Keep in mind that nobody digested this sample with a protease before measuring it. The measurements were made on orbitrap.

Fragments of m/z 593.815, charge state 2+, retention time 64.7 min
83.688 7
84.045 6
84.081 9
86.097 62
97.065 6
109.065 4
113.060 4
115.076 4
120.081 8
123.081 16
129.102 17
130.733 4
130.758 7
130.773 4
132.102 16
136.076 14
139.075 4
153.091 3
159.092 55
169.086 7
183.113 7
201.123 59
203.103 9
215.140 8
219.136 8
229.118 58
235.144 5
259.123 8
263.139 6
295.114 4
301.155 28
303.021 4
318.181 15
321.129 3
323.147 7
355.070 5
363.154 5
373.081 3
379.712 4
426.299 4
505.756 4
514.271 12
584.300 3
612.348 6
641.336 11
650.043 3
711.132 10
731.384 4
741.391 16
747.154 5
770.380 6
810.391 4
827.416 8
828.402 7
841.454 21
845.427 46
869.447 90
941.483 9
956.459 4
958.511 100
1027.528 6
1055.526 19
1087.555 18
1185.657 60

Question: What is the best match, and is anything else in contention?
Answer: VEINREQWI
Assignment confidence: almost certain, 99%
Not ruled out: n/a

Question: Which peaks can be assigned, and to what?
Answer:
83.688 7 ?
84.045 6 Imm-E-18
84.081 9 ?
86.097 62 Imm-L/I
97.065 6 ?
109.065 4 ?
113.060 4 ?
115.076 4 ?
120.081 8 ?
123.081 16 ?
129.102 17 ?
130.733 4 ?
130.758 7 ?
130.773 4 ?
132.102 16 y1
136.076 14 ?
139.075 4 ?
153.091 3 ?
159.092 55 Imm-W
169.086 7 ?
183.113 7 ?
201.123 59 a2
203.103 9 ?
215.140 8 ?
219.136 8 ?
229.118 58 b2
235.144 5 ?
259.123 8 ?
263.139 6 ?
295.114 4 ?
301.155 28 ?
303.021 4 ?
318.181 15 y2
321.129 3 ?
323.147 7 ?
355.070 5 ?
363.154 5 ?
373.081 3 ?
379.712 4 ?
426.299 4 ?
505.756 4 ?
514.271 12 ?
584.300 3 ?
612.348 6 b5
641.336 11 ?
650.043 3 ?
711.132 10 ?
731.384 4 y5
741.391 16 b6
747.154 5 ?
770.380 6 ?
810.391 4 ?
827.416 8 y6-18
828.402 7 y6-17
841.454 21 a7
845.427 46 y6
869.447 90 b7
941.483 9 y7-17
956.459 4 ?
958.511 100 y7
1027.528 6 a8
1055.526 19 b8
1087.555 18 y8
1185.657 60 ?

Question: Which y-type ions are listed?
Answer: y1, y2, y5, y6, y7 and y8.